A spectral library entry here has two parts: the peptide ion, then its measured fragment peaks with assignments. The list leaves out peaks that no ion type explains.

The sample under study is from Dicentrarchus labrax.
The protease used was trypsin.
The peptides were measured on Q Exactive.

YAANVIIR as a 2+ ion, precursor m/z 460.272
72.082 152 immonium V
86.097 222 immonium L/I
87.056 54 immonium N
136.076 999 immonium Y
175.119 180 y(1)
186.088 50 int(AN)
207.113 518 a(2)
214.120 36 int(NV)
235.108 252 b(2)
271.176 38 y(2)-NH3
285.156 81 int(ANV)
288.204 99 y(2)
401.288 167 y(3)
500.355 99 y(4)
614.397 130 y(5)
685.436 271 y(6)
756.472 103 y(7)
Estimated probability: 99%

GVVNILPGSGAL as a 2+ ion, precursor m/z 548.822
86.097 838 immonium L/I
87.056 28 immonium N
101.071 45 int(GA-CO)
127.087 24 int(PG-CO)
129.066 44 int(GA)
129.102 250 a(2)
132.102 457 y(1)
145.061 39 int(GS)
155.082 91 int(PG)
157.097 143 b(2)
183.149 48 int(LP-CO)
185.128 23 y(2)-H2O
186.124 30 int(VN-CO)
199.180 40 int(IL-CO)
200.139 113 int(NI-CO)
203.139 127 y(2)
211.144 109 int(LP)
214.118 297 int(VN)
216.098 57 int(SGA)
224.103 34 int(PGS-H2O)
227.175 45 int(IL)
228.134 120 int(NI)
242.114 135 int(PGS)
256.165 108 b(3)
268.165 41 int(LPG)
273.119 83 int(GSGA)
299.135 97 int(PGSG)
313.187 28 int(VVN)
324.228 56 int(ILP)
327.203 130 int(VNI)
341.218 68 int(NIL)
347.193 43 y(4)
355.197 36 int(LPGS)
370.172 303 int(PGSGA)
370.208 103 b(4)
381.249 25 int(ILPG)
386.203 28 y(5)-H2O
404.214 31 y(5)
438.270 156 int(NILP)
455.297 104 a(5)
466.266 148 b(5)-NH3
483.256 118 y(6)-H2O
483.292 167 b(5)
501.266 999 y(6)
579.347 69 b(6)-NH3
596.376 64 b(6)
614.351 287 y(7)
Estimated probability: 99%

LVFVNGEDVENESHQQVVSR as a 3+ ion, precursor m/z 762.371
175.119 245 y(1)
185.165 999 a(2)
213.160 863 b(2)
262.151 222 y(2)
301.115 76 int(NGE)
302.098 92 int(GED)
360.228 326 b(3)
361.220 232 y(3)
460.289 156 y(4)
588.349 201 y(5)
716.405 225 y(6)
853.463 234 y(7)
856.898 202 y(15)++
904.913 112 b(16)-NH3++
913.922 202 y(16)++
940.501 335 y(8)
1028.465 87 y(18)-NH3++
1036.983 136 y(18)++
1183.587 283 y(10)
1312.628 391 y(11)
1411.695 101 y(12)
Estimated probability: 90%

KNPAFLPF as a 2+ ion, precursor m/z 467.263
70.066 999 immonium P
84.081 103 immonium K-NH3
86.097 248 immonium L/I
120.081 89 immonium F
141.102 12 int(PA-CO)
166.086 14 y(1)
169.097 64 int(PA)
211.144 11 int(LP)
212.103 19 int(NP)
226.119 19 b(2)-NH3
243.145 49 b(2)
263.139 961 y(2)
283.140 19 int(NPA)
316.165 180 int(PAF)
376.223 14 y(3)
411.235 17 b(4)
429.250 116 int(PAFL)
430.208 28 int(NPAF)
541.276 27 b(5)-NH3
558.304 60 b(5)
643.392 20 a(6)
654.359 50 b(6)-NH3
671.387 73 b(6)
Estimated probability: 98%

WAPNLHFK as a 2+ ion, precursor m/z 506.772
84.081 124 immonium K-NH3
86.097 526 immonium L/I
87.056 64 immonium N
110.072 159 immonium H
120.081 999 immonium F
129.102 152 y(1)-H2O
130.086 70 y(1)-NH3
147.113 178 y(1)
159.092 309 immonium W
230.129 376 a(2)
258.124 114 b(2)
294.181 74 y(2)
325.187 67 int(PNL)
365.192 24 int(NLH)
369.701 27 y(6)-NH3++
378.213 187 y(6)++
413.732 18 y(7)++
431.240 105 y(3)
462.245 123 int(PNLH)
498.258 28 parent-NH3++
544.323 61 y(4)
609.313 63 int(PNLHF)
658.367 68 y(5)
755.419 271 y(6)
826.455 35 y(7)
Estimated probability: 99%